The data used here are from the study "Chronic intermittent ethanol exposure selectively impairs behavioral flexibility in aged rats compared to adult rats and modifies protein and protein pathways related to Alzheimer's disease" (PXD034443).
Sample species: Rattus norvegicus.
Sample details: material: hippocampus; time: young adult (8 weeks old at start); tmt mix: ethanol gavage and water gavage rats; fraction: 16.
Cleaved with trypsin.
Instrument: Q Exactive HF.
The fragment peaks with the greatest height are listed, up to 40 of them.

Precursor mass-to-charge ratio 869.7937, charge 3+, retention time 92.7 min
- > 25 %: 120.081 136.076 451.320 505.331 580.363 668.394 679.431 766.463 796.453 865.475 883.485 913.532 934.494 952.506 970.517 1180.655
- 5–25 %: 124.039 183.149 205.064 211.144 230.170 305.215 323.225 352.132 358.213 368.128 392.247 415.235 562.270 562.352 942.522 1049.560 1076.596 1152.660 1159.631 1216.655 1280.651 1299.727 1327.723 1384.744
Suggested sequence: (+304.21)-SLYQSSPLFGM(+15.99)YFSVEK(+304.21)
Assignment confidence: tentative, 50%
Competing matches: (+304.21)-SIYQSSPLFGM(+15.99)YFSVEK(+304.21) - tentative, 50%
Annotated peaks (top candidate):
120.081 → Imm-F
136.076 → Imm-Y
183.149 → PL-CO internal
205.064 → GM(+15.99) internal
211.144 → PL internal
305.215 → cleaved tag
352.132 → FGM(+15.99) internal
358.213 → PLF internal
368.128 → GM(+15.99)Y internal
392.247 → b1
415.235 → PLFG internal
451.320 → y1
505.331 → b2
562.270 → PLFGM(+15.99) internal
562.352 → y2-H2O
580.363 → y2
668.394 → b3
679.431 → y3
766.463 → y4
796.453 → b4
865.475 → b5-H2O
883.485 → b5
913.532 → y5
942.522 → a6
952.506 → b6-H2O
970.517 → b6
1049.560 → b7-H2O
1076.596 → y6
1152.660 → a8
1159.631 → y7-CH4SO
1180.655 → b8
1216.655 → y8-CH4SO
1280.651 → y8
1299.727 → a9
1327.723 → b9
1384.744 → b10